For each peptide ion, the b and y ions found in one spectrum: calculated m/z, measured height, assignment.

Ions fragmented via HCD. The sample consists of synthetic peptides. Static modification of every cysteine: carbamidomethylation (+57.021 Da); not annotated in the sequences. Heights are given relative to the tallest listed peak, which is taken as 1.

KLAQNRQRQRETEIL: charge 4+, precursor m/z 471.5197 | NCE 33
"819.943","0.002" [b13++]  "586.823","0.008" [y9++]
"585.659","1.000" [y14+++]  "584.659","0.034" [b14+++]
"547.964","0.454" [y13+++]  "546.964","0.194" [b13+++]
"524.285","0.009" [y12+++]  "522.793","0.002" [y8++]
"503.950","0.007" [b12+++]  "470.268","0.007" [b11+++]
"332.533","0.001" [b8+++]  "245.186","0.015" [y2]
"242.186","0.004" [b2]  "132.102","0.127" [y1]

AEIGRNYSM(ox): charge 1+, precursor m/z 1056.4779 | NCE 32
"891.432","0.558" [b8]  "856.398","0.657" [y7]
"804.400","0.284" [b7]  "641.337","0.475" [b6]
"530.192","0.141" [y4]  "527.294","1.000" [b5]

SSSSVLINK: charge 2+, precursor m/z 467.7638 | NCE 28
"847.488","0.154" [y8]  "760.456","1.000" [y7]
"673.424","0.725" [y6]  "586.392","0.363" [y5]
"561.288","0.029" [b6]  "487.324","0.578" [y4]
"448.204","0.026" [b5]  "424.248","0.015" [y8++]
"380.732","0.017" [y7++]  "374.240","0.335" [y3]
"349.135","0.019" [b4]  "337.216","0.015" [y6++]
"293.700","0.036" [y5++]  "262.103","0.035" [b3]
"261.156","0.476" [y2]  "244.166","0.014" [y4++]
"175.071","0.481" [b2]  "147.113","0.171" [y1]

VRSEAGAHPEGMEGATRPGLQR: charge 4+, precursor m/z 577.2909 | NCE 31
"818.405","0.027" [y15++]  "808.406","0.362" [b8]
"749.875","1.000" [y14++]  "740.336","0.037" [b15++]
"736.363","0.064" [y21+++]  "711.348","0.061" [b21+++]
"701.349","0.181" [y13++]  "684.329","0.103" [y20+++]
"671.347","0.422" [b7]  "655.318","0.034" [y19+++]
"636.828","0.279" [y12++]  "612.304","0.066" [y18+++]
"611.785","0.025" [b12++]  "608.317","0.044" [y11++]
"600.310","0.050" [b6]  "579.609","0.041" [b17+++]
"570.336","0.089" [y5]  "546.265","0.086" [b11++]
"545.939","0.067" [y15+++]  "543.289","0.029" [b5]
"542.797","0.035" [y10++]  "517.754","0.088" [b10++]
"500.253","0.790" [y14+++]  "478.275","0.121" [y9++]
"404.707","0.380" [b8++]  "285.672","0.041" [y5++]
"175.119","0.074" [y1]

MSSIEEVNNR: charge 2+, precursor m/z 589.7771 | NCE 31
"1047.506","0.212" [y9]  "960.474","0.364" [y8]
"873.442","0.197" [y7]  "760.358","1.000" [y6]
"631.316","0.384" [y5]  "548.238","0.070" [b5]
"524.257","0.050" [y9++]  "502.273","0.266" [y4]
"437.225","0.059" [y7++]  "419.196","0.041" [b4]
"403.205","0.207" [y3]  "306.112","0.147" [b3]
"219.080","0.209" [b2]  "175.119","0.132" [y1]

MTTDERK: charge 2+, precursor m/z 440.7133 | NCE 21
"734.314","0.224" [b6]  "578.213","0.138" [b5]
"547.283","1.000" [y4]  "432.257","0.617" [y3]
"334.143","0.200" [b3]  "303.214","0.742" [y2]
"147.113","0.610" [y1]

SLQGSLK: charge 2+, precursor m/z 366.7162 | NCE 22
"645.393","0.044" [y6]  "532.309","1.000" [y5]
"473.235","0.002" [b5]  "404.250","0.293" [y4]
"386.203","0.018" [b4]  "347.229","0.017" [y3]
"329.182","0.028" [b3]  "323.200","0.083" [y6++]
"266.658","0.067" [y5++]  "260.197","0.020" [y2]
"201.123","0.339" [b2]  "147.113","0.053" [y1]

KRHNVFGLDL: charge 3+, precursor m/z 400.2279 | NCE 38
"839.464","0.260" [b7]  "782.442","0.039" [b6]
"635.374","0.175" [b5]  "536.305","0.302" [b4]
"422.262","0.062" [b3]  "420.235","0.136" [b7++]
"318.190","0.161" [b5++]  "285.203","0.101" [b2]
"268.656","0.116" [b4++]  "247.129","0.203" [y2]
"143.105","0.018" [b2++]  "132.102","1.000" [y1]